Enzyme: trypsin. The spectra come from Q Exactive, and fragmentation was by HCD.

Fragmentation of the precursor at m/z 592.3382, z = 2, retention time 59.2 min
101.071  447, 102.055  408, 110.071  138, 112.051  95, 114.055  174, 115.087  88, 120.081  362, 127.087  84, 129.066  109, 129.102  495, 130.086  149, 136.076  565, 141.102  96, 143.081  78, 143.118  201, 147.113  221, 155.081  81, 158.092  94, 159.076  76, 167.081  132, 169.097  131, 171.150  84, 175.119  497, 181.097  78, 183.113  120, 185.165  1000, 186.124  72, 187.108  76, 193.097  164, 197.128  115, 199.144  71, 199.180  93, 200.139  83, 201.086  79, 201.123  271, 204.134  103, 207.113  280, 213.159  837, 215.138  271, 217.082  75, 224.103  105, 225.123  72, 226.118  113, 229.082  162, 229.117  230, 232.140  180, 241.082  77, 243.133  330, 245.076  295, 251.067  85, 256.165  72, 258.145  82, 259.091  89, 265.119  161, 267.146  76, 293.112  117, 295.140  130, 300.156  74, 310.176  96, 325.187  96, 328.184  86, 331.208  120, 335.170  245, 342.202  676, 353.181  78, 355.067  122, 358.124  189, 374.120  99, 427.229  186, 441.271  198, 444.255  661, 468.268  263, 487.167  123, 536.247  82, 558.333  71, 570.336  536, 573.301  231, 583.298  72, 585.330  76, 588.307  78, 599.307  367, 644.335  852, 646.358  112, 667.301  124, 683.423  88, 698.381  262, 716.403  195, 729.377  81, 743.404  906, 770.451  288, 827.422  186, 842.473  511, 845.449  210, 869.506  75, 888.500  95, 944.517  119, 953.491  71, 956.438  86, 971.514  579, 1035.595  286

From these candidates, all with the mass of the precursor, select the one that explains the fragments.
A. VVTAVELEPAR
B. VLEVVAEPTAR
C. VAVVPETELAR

Answer: B
Matching b and y ions: 3 for A, 10 for B and 1 for C.

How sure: very strong
Annotation:
y_1	175.119
y_4	444.255
y_5	573.301
y_6	644.335
y_7	743.404
y_8	842.473
y_9	971.514
b_2	213.159
b_3	342.202
b_4	441.271
y_1-NH3	158.092
y_4-NH3	427.229
a_2	185.165
internal VAE	300.156
internal EVV-H2O	310.176
internal EVV	328.184
imm. E	102.055